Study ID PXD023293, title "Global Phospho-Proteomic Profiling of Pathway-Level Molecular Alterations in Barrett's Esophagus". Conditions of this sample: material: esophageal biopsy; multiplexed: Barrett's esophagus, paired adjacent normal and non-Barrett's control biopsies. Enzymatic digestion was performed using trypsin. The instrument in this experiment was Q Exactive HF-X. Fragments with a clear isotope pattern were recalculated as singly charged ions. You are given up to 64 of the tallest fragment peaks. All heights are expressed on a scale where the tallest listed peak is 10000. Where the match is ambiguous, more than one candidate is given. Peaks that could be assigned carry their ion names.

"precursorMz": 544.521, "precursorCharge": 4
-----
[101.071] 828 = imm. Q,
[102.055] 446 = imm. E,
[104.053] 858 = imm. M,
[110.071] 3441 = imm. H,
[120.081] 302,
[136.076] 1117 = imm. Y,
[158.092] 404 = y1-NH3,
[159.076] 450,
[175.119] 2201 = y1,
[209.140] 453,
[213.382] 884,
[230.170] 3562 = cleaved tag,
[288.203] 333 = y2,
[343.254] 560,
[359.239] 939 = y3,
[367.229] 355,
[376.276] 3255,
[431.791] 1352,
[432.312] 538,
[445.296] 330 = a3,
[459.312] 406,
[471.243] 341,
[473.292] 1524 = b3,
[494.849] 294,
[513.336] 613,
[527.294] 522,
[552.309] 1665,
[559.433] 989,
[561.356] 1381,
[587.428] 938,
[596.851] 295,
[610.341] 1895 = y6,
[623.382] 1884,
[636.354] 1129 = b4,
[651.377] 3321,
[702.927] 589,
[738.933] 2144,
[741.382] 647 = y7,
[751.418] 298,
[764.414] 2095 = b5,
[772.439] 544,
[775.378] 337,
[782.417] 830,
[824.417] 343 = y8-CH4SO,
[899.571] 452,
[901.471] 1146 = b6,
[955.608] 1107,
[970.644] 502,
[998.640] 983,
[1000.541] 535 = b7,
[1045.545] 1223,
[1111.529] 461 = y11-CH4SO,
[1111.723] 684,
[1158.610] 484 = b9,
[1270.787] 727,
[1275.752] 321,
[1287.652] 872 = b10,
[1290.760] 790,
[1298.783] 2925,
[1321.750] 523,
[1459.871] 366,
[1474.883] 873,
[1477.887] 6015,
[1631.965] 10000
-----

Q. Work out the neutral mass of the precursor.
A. With 1.00728 as the proton mass, (m/z − 1.00728) × 4 = 2174.055 Da.

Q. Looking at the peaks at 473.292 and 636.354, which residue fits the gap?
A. The spacing comes out at 163.062. That corresponds to tyrosine (Y), residue mass 163.063.

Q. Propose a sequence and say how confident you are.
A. [TMT6plex]-SGVYQHVTGEM[Oxidation]MGGHAIR
Estimated probability: 95%

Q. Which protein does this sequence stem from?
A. Cathepsin B (CTSB, P07858), residues 264 to 281.

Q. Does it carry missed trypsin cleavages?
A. No missed sites.